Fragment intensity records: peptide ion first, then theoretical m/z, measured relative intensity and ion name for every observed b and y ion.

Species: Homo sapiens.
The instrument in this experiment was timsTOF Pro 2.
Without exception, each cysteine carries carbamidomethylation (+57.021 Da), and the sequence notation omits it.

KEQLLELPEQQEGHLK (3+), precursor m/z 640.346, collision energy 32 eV
258.145 | 19 (b2)
306.689 | 31 (b5++)
356.193 | 32 (y6++)
371.211 | 33 (b6++)
397.256 | 32 (y3)
420.222 | 35 (y7++)
454.277 | 30 (y4)
476.279 | 32 (b8++)
499.287 | 52 (b4)
533.270 | 100 (y9++)
583.320 | 25 (y5)
589.812 | 49 (y10++)
604.830 | 18 (b10++)
612.372 | 47 (b5)
654.333 | 24 (y11++)
710.875 | 28 (y12++)
711.378 | 19 (y6)
741.414 | 58 (b6)
767.417 | 27 (y13++)
830.420 | 12 (b14++)
831.446 | 39 (y14++)
839.437 | 49 (y7)
854.498 | 54 (b7)
886.963 | 16 (b15++)
895.968 | 37 (y15++)
968.480 | 7 (y8)
1065.532 | 39 (y9)
1080.594 | 14 (b9)
1178.616 | 14 (y10)
1208.652 | 18 (b10)
1307.659 | 15 (y11)

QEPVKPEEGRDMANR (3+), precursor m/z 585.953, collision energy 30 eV
258.108 | 44 (b2)
410.198 | 21 (y7++)
474.719 | 28 (y8++)
491.239 | 20 (y4)
539.241 | 5 (y9++)
582.325 | 13 (b5)
587.767 | 73 (y10++)
606.266 | 17 (y5)
651.815 | 21 (y11++)
701.349 | 31 (y12++)
749.875 | 100 (y13++)
814.396 | 24 (y14++)
819.389 | 15 (y7)

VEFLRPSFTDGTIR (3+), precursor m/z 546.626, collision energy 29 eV
446.272 | 40 (y4)
489.271 | 15 (b4)
561.299 | 22 (y5)
575.304 | 100 (y10++)
645.372 | 23 (b5)
662.347 | 41 (y6)
705.380 | 96 (y12++)
769.902 | 39 (y13++)
993.500 | 32 (y9)

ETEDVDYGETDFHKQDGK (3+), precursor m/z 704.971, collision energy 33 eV
447.220 | 44 (y4)
475.167 | 56 (b4)
631.294 | 55 (y11++)
712.826 | 100 (y12++)
770.339 | 57 (y13++)
819.873 | 38 (y14++)
859.442 | 22 (y7)
877.387 | 53 (y15++)
941.908 | 42 (y16++)
1038.390 | 25 (b9)

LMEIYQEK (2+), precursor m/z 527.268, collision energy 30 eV
245.132 | 36 (b2)
276.155 | 33 (y2)
374.174 | 17 (b3)
404.214 | 18 (y3)
567.277 | 21 (y4)
680.361 | 6 (y5)
778.380 | 46 (b6)
809.404 | 100 (y6)
940.444 | 21 (y7)